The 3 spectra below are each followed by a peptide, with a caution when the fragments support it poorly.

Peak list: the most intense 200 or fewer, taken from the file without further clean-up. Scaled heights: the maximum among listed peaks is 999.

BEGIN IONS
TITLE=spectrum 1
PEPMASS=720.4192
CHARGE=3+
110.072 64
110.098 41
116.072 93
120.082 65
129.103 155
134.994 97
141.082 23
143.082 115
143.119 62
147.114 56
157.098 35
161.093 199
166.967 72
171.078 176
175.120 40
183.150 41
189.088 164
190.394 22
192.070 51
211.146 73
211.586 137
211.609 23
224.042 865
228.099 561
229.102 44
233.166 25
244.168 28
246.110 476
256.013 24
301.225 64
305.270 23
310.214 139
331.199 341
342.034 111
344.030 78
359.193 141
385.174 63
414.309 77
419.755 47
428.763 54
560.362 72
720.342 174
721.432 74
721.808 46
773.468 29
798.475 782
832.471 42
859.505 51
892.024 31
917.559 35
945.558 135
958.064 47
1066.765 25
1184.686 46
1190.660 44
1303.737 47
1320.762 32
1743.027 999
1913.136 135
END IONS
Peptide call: unknown

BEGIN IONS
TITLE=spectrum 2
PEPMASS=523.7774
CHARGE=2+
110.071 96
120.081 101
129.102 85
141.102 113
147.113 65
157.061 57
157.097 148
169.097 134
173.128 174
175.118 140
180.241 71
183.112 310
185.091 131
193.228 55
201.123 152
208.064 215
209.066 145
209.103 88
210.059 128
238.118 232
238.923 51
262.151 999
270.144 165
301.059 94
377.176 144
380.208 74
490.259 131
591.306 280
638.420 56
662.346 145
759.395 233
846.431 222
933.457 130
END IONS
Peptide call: no reliable match

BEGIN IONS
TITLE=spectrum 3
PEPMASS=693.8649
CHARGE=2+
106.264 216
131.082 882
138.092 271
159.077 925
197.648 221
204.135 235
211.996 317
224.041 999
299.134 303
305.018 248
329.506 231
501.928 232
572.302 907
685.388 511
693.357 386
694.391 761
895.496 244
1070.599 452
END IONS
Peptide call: unidentified

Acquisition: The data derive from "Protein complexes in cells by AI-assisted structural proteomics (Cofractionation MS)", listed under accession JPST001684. Source organism: Bacillus subtilis subsp. subtilis str. 168. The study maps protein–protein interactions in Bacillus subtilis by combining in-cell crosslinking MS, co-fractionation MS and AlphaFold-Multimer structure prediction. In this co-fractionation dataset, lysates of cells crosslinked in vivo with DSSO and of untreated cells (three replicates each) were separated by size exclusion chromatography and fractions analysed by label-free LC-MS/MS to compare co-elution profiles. Digestion of the proteins employed trypsin. Spectra were acquired on Q Exactive.